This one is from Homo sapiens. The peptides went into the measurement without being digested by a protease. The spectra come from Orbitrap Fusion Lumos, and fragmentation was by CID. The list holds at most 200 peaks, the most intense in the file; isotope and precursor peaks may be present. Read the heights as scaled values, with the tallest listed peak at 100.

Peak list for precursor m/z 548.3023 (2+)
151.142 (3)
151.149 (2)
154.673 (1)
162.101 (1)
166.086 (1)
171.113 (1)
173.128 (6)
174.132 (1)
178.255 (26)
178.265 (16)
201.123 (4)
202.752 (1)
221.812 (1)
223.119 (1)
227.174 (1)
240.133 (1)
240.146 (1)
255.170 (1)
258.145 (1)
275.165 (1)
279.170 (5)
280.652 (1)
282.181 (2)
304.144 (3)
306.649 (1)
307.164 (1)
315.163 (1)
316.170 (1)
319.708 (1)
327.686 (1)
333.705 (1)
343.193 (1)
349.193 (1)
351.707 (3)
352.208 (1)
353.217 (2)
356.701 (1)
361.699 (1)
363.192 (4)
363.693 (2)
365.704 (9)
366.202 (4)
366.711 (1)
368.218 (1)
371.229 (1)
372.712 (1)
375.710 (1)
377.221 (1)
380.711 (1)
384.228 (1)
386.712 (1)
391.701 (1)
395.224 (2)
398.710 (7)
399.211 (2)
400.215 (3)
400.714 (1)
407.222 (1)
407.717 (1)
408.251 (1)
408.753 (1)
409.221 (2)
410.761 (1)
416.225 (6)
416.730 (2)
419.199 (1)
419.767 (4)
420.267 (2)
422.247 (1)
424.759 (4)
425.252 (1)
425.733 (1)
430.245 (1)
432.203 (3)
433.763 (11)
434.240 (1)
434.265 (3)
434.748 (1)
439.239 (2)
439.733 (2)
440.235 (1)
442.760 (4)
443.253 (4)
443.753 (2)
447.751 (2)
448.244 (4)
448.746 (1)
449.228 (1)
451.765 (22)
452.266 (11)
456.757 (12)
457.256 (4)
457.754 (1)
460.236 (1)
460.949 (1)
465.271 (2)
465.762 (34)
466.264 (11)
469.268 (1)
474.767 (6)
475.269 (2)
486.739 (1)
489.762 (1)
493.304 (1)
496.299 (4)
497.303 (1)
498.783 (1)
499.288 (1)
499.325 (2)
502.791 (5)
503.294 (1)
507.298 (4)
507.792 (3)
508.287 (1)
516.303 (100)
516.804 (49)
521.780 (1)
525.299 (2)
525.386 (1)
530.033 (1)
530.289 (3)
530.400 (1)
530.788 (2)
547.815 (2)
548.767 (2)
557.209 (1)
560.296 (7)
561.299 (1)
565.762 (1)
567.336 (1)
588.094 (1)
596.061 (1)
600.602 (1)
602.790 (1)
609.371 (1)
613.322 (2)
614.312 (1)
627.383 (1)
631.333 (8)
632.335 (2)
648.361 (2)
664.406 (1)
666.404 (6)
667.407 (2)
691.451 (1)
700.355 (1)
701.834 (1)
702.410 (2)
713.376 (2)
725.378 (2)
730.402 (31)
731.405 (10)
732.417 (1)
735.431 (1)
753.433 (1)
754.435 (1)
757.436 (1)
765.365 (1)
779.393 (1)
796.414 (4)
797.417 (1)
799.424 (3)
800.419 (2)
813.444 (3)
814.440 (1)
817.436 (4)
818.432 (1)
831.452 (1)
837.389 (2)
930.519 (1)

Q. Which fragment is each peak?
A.
y1 166.086
y2 279.170
y4 465.271
y6 664.406
b2 304.144
b3 432.203
b4 560.296
b4^2 280.652
b5 631.333
b5^2 316.170
b6 730.402
b6^2 365.704
b7 817.436
b7^2 409.221
b8 930.519
b8^2 465.762
b2-CH4SO 240.146
b4-CH4SO 496.299
b5-CH4SO 567.336
b5-H2O 613.322
b5-NH3 614.312
b5-H2O^2 307.164
b6-CH4SO 666.404
b6-NH3 713.376
b6-H2O^2 356.701
b7-CH4SO 753.433
b7-H2O 799.424
b7-H2O^2 400.215
b8-H2O^2 456.757
a6 702.410
parent-CH4SO^2 516.303
int AVS-H2O 240.133
int AVS 258.145
int AVSL 371.229
b6^2 M+1 366.202
b7-H2O^2 M+1 400.714
b8-H2O^2 M+1 457.256
b8-H2O^2 M+2 457.754
b8^2 M+1 466.264
b4-CH4SO M+1 497.303
parent-CH4SO^2 M+1 516.804
b4 M+1 561.299
b5 M+1 632.335
b6-CH4SO M+1 667.407
b6 M+1 731.405
b7-CH4SO M+1 754.435

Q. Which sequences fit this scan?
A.
* M[Oxidation]RQKAVSLF | 99%